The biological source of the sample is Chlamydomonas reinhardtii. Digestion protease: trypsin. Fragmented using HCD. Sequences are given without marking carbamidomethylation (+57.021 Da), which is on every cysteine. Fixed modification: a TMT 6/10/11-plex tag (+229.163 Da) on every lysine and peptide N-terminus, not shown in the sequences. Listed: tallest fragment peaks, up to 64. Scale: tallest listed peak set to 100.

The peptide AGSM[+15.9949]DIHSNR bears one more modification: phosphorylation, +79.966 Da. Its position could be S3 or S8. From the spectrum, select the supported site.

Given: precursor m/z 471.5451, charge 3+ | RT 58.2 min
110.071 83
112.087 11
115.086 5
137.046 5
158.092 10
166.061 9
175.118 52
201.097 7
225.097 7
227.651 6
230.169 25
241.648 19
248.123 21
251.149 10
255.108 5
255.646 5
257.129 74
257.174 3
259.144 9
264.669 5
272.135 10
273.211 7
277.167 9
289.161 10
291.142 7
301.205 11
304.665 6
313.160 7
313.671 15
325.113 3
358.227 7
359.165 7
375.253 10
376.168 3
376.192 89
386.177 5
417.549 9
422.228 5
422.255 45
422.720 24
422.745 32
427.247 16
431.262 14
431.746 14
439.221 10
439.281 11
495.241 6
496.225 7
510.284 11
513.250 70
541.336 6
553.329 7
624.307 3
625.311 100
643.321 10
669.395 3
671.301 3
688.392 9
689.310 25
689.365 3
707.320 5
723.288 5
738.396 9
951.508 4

Localized to S3: AGS[+79.9663]M[+15.9949]DIHSNR. Placement on S3 fits y4(2+) at 257.129, y3 at 376.192 and y4 at 513.250; placement on S8 does not.

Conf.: confident
Ions assigned: y1 (175.118) | y2 (289.161) | y3 (376.192) | y4 (513.250) | y4(2+) (257.129) | y5(2+) (313.671) | b1 (301.205) | b2 (358.227) | y1-NH3 (158.092) | y2-NH3 (272.135) | y3-NH3 (359.165) | y4-H2O (495.241) | y4-NH3 (496.225) | y4-H2O(2+) (248.123) | y5-H2O(2+) (304.665) | b3-H3PO4 (427.247) | b5-H3PO4 (689.310) | b5-CH4SO (723.288) | a1 (273.211) | internal-HS (225.097) | internal-IH (251.149) | immonium H (110.071) | immonium R-NH3 (112.087) | whole tag (230.169)